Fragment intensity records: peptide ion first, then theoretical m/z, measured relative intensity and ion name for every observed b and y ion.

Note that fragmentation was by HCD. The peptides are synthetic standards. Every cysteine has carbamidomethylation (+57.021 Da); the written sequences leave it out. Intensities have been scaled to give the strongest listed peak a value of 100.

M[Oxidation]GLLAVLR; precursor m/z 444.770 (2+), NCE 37
mz 175.119 intens 43 <y(1)>
mz 205.064 intens 42 <b(2)>
mz 288.203 intens 11 <y(2)>
mz 318.148 intens 34 <b(3)>
mz 371.253 intens 1 <y(7) 2+>
mz 387.271 intens 23 <y(3)>
mz 431.232 intens 1 <b(4)>
mz 458.309 intens 75 <y(4)>
mz 571.393 intens 100 <y(5)>
mz 684.477 intens 16 <y(6)>
mz 741.498 intens 25 <y(7)>

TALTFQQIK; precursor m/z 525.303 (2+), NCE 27
mz 147.113 intens 10 <y(1)>
mz 173.092 intens 82 <b(2)>
mz 260.197 intens 4 <y(2)>
mz 286.176 intens 20 <b(3)>
mz 332.195 intens 2 <y(5) 2+>
mz 382.719 intens 3 <y(6) 2+>
mz 387.224 intens 8 <b(4)>
mz 388.255 intens 6 <y(3)>
mz 439.261 intens 23 <y(7) 2+>
mz 474.779 intens 1 <y(8) 2+>
mz 534.292 intens 1 <b(5)>
mz 662.351 intens 1 <b(6)>
mz 663.382 intens 53 <y(5)>
mz 764.430 intens 100 <y(6)>
mz 790.409 intens 1 <b(7)>
mz 877.514 intens 78 <y(7)>
mz 903.493 intens 1 <b(8)>
mz 948.551 intens 6 <y(8)>

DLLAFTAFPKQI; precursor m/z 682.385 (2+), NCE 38
mz 132.102 intens 3 <y(1)>
mz 229.118 intens 100 <b(2)>
mz 260.160 intens 23 <y(2)>
mz 342.202 intens 49 <b(3)>
mz 388.255 intens 15 <y(3)>
mz 413.239 intens 13 <b(4)>
mz 485.308 intens 68 <y(4)>
mz 560.308 intens 1 <b(5)>
mz 632.377 intens 14 <y(5)>
mz 661.356 intens 1 <b(6)>
mz 703.414 intens 4 <y(6)>
mz 732.393 intens 1 <b(7)>
mz 804.461 intens 5 <y(7)>
mz 951.530 intens 5 <y(8)>
mz 1022.567 intens 4 <y(9)>
mz 1135.651 intens 1 <y(10)>

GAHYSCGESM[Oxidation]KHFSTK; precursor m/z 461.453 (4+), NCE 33
mz 129.066 intens 25 <b(2)>
mz 147.113 intens 61 <y(1)>
mz 248.160 intens 34 <y(2)>
mz 258.614 intens 22 <b(5) 2+>
mz 266.125 intens 75 <b(3)>
mz 335.193 intens 54 <y(3)>
mz 429.188 intens 51 <b(4)>
mz 482.261 intens 54 <y(4)>
mz 491.245 intens 100 <y(8) 2+>
mz 516.220 intens 70 <b(5)>
mz 555.766 intens 19 <y(9) 2+>
mz 584.277 intens 91 <y(10) 2+>
mz 619.320 intens 72 <y(5)>
mz 733.272 intens 26 <b(7)>
mz 747.415 intens 22 <y(6)>

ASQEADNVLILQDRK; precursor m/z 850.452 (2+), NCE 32
mz 147.113 intens 3 <y(1)>
mz 159.076 intens 4 <b(2)>
mz 287.135 intens 11 <b(3)>
mz 303.214 intens 35 <y(2)>
mz 416.178 intens 25 <b(4)>
mz 418.241 intens 14 <y(3)>
mz 487.215 intens 9 <b(5)>
mz 546.299 intens 40 <y(4)>
mz 549.835 intens 4 <y(9) 2+>
mz 602.242 intens 10 <b(6)>
mz 607.349 intens 3 <y(10) 2+>
mz 642.867 intens 7 <y(11) 2+>
mz 659.383 intens 97 <y(5)>
mz 707.388 intens 8 <y(12) 2+>
mz 716.285 intens 8 <b(7)>
mz 771.418 intens 9 <y(13) 2+>
mz 772.468 intens 59 <y(6)>
mz 814.934 intens 11 <y(14) 2+>
mz 815.353 intens 22 <b(8)>
mz 885.552 intens 100 <y(7)>
mz 928.437 intens 10 <b(9)>
mz 984.620 intens 25 <y(8)>
mz 1041.521 intens 5 <b(10)>
mz 1098.663 intens 40 <y(9)>
mz 1213.690 intens 43 <y(10)>
mz 1284.727 intens 41 <y(11)>
mz 1413.770 intens 19 <y(12)>